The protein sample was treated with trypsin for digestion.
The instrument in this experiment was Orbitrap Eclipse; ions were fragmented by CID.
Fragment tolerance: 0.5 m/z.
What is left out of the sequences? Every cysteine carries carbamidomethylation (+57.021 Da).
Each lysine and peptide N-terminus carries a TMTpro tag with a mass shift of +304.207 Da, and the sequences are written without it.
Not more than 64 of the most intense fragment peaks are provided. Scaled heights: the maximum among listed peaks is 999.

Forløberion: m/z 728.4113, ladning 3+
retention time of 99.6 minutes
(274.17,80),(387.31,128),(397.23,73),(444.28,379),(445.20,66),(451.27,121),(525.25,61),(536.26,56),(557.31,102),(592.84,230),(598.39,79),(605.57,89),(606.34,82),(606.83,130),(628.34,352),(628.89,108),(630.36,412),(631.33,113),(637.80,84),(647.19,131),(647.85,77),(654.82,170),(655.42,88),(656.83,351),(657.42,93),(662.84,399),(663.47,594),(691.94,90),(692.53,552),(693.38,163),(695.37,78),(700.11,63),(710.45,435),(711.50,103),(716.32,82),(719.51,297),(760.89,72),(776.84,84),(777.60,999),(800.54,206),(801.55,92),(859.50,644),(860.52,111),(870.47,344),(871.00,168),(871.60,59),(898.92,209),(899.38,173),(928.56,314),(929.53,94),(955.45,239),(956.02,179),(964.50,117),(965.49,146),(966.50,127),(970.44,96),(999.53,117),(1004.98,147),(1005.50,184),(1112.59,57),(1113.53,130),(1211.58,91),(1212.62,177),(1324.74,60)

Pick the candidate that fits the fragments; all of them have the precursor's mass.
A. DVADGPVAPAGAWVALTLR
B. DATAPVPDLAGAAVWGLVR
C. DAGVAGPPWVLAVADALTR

Option: B; peptide: DATAPVPDLAGAAVWGLVR. Totals of matched b and y ions: 5 for A, 15 for B and 3 for C.

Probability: 0.99
Ion assignments:
* 274.17 = y2
* 387.31 = y3
* 444.28 = y4
* 630.36 = y5
* 800.54 = y7
* 928.56 = y9
* 999.53 = y10
* 1112.59 = y11
* 557.31 = y11(2+)
* 1324.74 = y13
* 662.84 = y13(2+)
* 760.89 = y15(2+)
* 859.50 = b6
* 536.26 = b8(2+)
* 592.84 = b9(2+)
* 628.34 = b10(2+)
* 656.83 = b11(2+)
* 692.53 = b12(2+)
* 777.60 = b14(2+)
* 870.47 = b15(2+)
* 898.92 = b16(2+)
* 955.45 = b17(2+)
* 1005.50 = b18(2+)
* 605.57 = y12-H2O(2+)
* 647.85 = b11-H2O(2+)
* 445.20 = y4+i
* 631.33 = y5+i
* 801.55 = y7+i
* 860.52 = b6+i
* 929.53 = y9+i